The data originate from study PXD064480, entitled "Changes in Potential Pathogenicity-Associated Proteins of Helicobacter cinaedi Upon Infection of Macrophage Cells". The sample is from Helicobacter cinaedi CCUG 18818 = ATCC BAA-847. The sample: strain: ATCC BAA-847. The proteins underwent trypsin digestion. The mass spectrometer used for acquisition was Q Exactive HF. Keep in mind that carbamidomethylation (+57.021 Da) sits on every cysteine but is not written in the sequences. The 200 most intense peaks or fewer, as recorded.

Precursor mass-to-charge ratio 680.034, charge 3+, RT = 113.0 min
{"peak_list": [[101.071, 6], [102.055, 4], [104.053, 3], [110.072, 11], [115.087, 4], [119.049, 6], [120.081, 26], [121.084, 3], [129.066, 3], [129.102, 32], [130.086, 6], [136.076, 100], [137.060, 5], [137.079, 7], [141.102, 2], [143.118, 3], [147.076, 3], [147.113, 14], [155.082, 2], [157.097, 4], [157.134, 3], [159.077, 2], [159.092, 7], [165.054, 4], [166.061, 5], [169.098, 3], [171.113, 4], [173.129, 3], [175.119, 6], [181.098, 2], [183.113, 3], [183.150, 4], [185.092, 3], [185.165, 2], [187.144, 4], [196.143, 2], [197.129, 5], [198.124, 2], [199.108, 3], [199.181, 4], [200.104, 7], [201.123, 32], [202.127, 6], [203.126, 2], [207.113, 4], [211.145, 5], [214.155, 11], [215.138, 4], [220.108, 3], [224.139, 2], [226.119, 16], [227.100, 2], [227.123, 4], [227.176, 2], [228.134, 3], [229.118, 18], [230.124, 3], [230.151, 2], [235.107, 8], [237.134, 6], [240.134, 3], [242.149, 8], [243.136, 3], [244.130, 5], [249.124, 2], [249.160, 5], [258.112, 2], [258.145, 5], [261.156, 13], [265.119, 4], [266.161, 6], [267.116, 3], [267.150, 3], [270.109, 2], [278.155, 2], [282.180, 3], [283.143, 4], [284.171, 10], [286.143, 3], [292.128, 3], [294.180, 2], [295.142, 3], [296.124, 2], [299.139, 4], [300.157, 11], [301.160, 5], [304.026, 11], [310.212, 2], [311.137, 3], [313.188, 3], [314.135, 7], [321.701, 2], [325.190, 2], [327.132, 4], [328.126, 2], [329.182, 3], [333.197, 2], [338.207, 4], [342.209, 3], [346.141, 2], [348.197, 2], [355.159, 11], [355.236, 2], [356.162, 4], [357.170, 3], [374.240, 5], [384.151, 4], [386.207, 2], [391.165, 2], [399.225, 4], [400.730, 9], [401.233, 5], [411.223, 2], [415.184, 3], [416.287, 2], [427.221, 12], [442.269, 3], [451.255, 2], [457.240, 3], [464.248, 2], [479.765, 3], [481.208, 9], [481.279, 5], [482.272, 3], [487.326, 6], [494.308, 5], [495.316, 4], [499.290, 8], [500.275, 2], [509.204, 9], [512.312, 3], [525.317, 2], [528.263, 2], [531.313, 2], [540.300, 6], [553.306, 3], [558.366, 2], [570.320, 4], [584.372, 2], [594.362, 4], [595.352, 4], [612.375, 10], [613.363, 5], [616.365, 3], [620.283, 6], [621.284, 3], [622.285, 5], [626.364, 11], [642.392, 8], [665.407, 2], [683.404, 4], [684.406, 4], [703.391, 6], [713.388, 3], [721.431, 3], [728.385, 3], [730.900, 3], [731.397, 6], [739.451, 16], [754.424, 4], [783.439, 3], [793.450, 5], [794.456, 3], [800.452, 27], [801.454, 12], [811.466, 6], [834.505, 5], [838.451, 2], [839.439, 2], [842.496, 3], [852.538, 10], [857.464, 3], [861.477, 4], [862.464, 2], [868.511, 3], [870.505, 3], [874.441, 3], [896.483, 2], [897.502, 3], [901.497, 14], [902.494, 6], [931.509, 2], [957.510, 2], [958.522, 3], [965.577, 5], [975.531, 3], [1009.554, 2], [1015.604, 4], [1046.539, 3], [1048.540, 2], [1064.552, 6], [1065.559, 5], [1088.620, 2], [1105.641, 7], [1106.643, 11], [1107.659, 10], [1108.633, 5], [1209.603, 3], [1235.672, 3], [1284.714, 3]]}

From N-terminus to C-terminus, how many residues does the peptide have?
It has 18 residues.

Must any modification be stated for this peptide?
No, there is none to report.

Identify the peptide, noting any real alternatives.
QIISGIAQYYTPSELINK (confidence 0.99)

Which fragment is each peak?
a1 (101.071) | Imm-E (102.055) | y1-H2O (129.102) | y1-NH3 (130.086) | Imm-Y (136.076) | Imm-Y isotope (137.079) | y1 (147.113) | a2 (214.155) | b2-H2O (224.139) | internal ISG-H2O (240.134) | b2 (242.149) | y2-NH3 (244.130) | internal ISG (258.145) | y2 (261.156) | internal PSE-H2O (296.124) | internal IAQ (313.188) | internal PSE (314.135) | internal SGIA (329.182) | b3-NH3 (338.207) | b3 (355.236) | y3 (374.240) | y7++ (400.730) | y7++ isotope (401.233) | internal TPSE (415.184) | internal PSEL (427.221) | b4 (442.269) | y8++ (451.255) | b5-H2O (481.279) | y4 (487.326) | b5 (499.290) | internal PSELI (540.300) | a6 (584.372) | b6-H2O (594.362) | b6-NH3 (595.352) | b6 (612.375) | y5 (616.365) | b7-H2O (665.407) | b7 (683.404) | y6 (703.391) | b8-H2O (793.450) | b8-H2O isotope (794.456) | y7 (800.452) | y7 isotope (801.454) | b8 (811.466) | y8 (901.497) | y8 isotope (902.494) | b9-NH3 (957.510) | y9-H2O (1046.539) | y9 (1064.552) | y9 isotope (1065.559) | y10-H2O (1209.603)

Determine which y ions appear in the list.
y1, y2, y3, y4, y5, y6, y7, y8 and y9.

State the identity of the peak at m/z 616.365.
m/z 616.365 represents y5, namely the last 5 residues (ELINK), charge 1+.